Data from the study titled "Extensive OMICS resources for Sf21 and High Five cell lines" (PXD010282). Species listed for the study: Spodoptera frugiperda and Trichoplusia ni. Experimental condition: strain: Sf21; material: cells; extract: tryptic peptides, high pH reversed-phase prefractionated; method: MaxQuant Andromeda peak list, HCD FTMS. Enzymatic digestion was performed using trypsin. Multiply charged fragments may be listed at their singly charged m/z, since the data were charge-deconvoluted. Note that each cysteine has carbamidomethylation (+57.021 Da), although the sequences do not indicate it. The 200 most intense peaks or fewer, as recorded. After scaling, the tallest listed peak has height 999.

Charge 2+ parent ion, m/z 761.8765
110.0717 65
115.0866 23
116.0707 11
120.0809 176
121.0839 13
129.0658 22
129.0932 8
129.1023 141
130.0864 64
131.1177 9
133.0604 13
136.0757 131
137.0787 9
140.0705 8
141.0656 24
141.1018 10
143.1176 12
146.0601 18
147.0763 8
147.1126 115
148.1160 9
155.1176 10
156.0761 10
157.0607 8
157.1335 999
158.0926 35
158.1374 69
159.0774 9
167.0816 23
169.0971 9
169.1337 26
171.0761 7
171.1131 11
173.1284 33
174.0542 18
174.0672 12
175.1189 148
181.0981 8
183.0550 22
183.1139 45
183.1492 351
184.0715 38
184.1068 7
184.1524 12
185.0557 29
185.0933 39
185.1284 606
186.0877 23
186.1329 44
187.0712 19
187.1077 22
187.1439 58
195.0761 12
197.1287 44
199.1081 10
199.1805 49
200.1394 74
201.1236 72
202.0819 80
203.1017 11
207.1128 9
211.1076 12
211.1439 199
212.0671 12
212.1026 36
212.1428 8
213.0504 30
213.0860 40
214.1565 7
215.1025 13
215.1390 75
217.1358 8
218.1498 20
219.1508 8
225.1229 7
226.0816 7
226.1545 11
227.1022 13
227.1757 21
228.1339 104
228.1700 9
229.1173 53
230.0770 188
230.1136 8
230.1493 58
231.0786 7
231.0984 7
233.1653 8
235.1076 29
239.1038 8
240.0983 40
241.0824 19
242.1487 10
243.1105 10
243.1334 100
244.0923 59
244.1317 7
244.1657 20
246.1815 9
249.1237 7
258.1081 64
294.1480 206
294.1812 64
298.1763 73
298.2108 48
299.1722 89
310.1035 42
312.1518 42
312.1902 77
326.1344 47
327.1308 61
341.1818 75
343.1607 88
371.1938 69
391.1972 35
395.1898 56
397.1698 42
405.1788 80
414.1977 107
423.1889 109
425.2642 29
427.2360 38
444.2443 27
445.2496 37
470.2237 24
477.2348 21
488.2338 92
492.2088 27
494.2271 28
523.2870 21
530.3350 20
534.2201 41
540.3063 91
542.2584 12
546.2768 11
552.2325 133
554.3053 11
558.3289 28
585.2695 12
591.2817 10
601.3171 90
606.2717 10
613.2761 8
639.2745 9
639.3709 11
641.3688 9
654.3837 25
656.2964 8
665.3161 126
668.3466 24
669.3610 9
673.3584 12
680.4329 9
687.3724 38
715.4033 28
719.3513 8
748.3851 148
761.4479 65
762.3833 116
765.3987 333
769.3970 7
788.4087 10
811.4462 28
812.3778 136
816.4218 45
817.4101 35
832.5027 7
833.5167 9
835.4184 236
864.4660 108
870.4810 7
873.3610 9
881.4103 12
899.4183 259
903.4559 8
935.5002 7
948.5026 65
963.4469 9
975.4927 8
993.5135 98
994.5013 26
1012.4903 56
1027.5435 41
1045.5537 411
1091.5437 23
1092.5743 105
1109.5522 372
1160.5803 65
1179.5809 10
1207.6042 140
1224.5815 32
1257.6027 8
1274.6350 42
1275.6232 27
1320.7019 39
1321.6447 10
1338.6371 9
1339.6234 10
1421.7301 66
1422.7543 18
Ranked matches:
- ALNDPLSFLEEM(ox)K | almost certain, 99%
PTMs: oxidation on M12; Chemical formula: C67H107N15O23S; Precursor mass error: -0.0 ppm; Neutral mass: 1521.738 Da
Annotated peaks:
- 147.1126: y1 +K
- 294.1480: y2 +M(ox)
- 423.1889: y3 +E
- 552.2325: y4 +E
- 665.3161: y5 +L
- 812.3778: y6 +F
- 899.4183: y7 +S
- 1109.5522: y9 +PL
- 1224.5815: y10 +D
- 185.1284: b2 +AL
- 299.1722: b3 +N
- 414.1977: b4 +D
- 129.1023: y1-H2O
- 130.0864: y1-NH3
- 230.1493: y2-CH4SO
- 405.1788: y3-H2O
- 488.2338: y4-CH4SO
- 534.2201: y4-H2O
- 601.3171: y5-CH4SO
- 748.3851: y6-CH4SO
- 835.4184: y7-CH4SO
- 881.4103: y7-H2O
- 948.5026: y8-CH4SO
- 1045.5537: y9-CH4SO
- 1091.5437: y9-H2O
- 546.2768: y9-H2O²⁺
- 1160.5803: y10-CH4SO
- 397.1698: b4-NH3
- 494.2271: b5-NH3
- 157.1335: a2
- 298.1763: internal-PLS
- 327.1308: internal-NDP
- 343.1607: internal-LND
- 477.2348: internal-SFLE
- 558.3289: internal-PLSFL
- 687.3724: internal-PLSFLE
- 120.0809: imm F
- 121.0839: imm F M+1
- 148.1160: y1 M+1
- 158.1374: a2 M+1
- 186.1329: b2 M+1